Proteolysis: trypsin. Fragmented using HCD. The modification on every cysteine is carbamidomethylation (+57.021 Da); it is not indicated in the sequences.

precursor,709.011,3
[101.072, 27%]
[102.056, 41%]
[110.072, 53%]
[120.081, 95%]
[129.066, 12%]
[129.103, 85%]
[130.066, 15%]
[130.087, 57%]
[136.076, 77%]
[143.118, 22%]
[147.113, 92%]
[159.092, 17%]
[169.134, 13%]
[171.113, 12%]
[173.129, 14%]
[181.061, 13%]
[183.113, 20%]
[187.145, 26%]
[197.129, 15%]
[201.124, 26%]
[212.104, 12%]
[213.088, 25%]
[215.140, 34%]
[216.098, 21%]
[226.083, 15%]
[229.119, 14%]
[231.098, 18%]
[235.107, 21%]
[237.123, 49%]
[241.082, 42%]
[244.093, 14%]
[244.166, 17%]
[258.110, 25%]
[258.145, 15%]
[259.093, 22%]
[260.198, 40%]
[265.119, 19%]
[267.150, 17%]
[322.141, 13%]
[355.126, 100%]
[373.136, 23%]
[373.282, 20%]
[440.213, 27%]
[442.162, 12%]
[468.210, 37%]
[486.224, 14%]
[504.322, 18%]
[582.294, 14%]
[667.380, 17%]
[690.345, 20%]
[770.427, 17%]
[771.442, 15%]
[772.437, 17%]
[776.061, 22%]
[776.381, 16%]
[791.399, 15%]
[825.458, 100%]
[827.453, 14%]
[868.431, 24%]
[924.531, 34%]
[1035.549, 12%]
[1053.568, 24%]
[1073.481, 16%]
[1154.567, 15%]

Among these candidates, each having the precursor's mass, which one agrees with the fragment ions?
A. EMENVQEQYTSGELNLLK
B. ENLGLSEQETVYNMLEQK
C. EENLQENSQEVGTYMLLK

C
b and y ions matched to peaks: 6 for A, 2 for B and 11 for C.

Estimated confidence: very high, 99%
What each peak is: imm Q = 101.072; a1 = 102.056; y1-H2O = 129.103; y1-NH3 = 130.087; imm Y = 136.076; y1 = 147.113; y3++ = 187.145; internal-EV-CO = 201.124; internal-SQ = 216.098; internal-EN-H2O = 226.083; internal-EV = 229.119; a2 = 231.098; internal-TY-CO = 237.123; b2-H2O = 241.082; internal-EN = 244.093; internal-QE = 258.110; internal-VGT = 258.145; b2 = 259.093; y2 = 260.198; internal-TY = 265.119; internal-GTY = 322.141; b3-H2O = 355.126; b3 = 373.136; y3 = 373.282; b4-H2O = 468.210; b4 = 486.224; y4 = 504.322; y7 = 825.458; y15-NH3++ = 868.431; y8 = 924.531; y9-H2O = 1035.549; y9 = 1053.568